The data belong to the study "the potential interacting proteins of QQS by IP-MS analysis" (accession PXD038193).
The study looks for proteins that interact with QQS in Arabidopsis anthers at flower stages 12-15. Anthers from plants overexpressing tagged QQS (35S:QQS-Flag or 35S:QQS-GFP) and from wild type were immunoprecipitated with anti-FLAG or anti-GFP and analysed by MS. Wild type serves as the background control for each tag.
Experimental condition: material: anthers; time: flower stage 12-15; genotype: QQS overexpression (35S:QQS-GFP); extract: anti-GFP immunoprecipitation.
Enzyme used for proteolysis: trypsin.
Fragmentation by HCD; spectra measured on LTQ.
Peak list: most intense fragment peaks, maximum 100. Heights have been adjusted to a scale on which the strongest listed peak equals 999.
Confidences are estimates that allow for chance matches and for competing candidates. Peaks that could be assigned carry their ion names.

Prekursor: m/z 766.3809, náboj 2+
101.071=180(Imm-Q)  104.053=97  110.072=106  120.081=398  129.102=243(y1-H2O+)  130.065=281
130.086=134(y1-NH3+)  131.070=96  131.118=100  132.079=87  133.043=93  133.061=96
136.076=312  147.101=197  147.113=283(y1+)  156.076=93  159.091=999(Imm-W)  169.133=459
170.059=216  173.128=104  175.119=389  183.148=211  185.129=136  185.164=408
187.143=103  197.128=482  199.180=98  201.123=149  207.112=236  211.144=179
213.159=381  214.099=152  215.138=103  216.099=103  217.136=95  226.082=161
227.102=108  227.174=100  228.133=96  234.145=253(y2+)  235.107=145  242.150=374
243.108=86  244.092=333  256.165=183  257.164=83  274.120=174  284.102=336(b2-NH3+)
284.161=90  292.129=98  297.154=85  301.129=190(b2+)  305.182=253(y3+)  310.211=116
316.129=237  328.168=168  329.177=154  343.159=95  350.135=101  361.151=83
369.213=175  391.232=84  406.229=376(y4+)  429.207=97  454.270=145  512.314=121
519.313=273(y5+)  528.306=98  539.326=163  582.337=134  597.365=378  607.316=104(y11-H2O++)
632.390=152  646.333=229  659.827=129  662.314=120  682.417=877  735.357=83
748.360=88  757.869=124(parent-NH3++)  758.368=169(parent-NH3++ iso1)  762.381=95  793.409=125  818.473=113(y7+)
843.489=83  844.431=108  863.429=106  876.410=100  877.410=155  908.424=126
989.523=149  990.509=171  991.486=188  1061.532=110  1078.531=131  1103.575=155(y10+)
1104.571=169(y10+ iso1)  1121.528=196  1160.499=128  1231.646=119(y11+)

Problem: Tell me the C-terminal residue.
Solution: K (lysine).

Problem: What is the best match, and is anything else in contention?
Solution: WNQNGNWLLTASK
Confidence: 0.90